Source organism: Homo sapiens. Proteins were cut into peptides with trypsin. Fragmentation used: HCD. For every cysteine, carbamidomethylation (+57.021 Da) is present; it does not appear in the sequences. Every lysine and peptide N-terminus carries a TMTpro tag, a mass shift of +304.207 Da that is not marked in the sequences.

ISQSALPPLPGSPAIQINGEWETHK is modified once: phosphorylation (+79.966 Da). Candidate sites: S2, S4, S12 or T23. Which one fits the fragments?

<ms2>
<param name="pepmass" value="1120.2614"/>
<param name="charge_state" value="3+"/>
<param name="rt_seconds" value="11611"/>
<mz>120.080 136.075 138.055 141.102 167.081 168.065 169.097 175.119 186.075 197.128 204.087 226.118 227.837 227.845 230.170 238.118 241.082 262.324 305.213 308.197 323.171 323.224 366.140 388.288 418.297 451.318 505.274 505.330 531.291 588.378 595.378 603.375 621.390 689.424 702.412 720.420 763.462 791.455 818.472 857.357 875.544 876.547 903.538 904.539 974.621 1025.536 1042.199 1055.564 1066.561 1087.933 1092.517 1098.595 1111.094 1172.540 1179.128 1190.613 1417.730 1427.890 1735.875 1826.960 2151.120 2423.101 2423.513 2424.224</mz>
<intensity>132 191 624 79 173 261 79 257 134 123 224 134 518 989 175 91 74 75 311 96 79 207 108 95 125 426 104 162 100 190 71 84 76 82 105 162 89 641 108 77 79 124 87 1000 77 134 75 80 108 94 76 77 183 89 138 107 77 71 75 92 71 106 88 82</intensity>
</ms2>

Ion evidence (b4 at 720.420, b5 at 791.455 and b6 at 904.539) fits S12, not S4. When tested against b2 at 505.330, b5 at 791.455 and b6 at 904.539, the placement at S12 holds and the placement at S2 does not. y4 at 818.472, y7 at 1190.613 and y13 at 1826.960 can be explained by S12 but not by T23. S12 is the modified position, so the peptide reads ISQSALPPLPGS(ph)PAIQINGEWETHK.

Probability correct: 99%
Peaks accounted for: 305.21 (whole tag) | 308.20 (internal LPP) | 418.30 (b1) | 451.32 (y1) | 505.33 (b2) | 588.38 (y2) | 689.42 (y3) | 702.41 (b4-H2O) | 720.42 (b4) | 763.46 (a5) | 791.46 (b5) | 818.47 (y4) | 876.55 (a6) | 904.54 (b6) | 1025.54 (y16-H3PO4++) | 1179.13 (y19-H3PO4++) | 1190.61 (y7) | 1417.73 (y9) | 1826.96 (y13)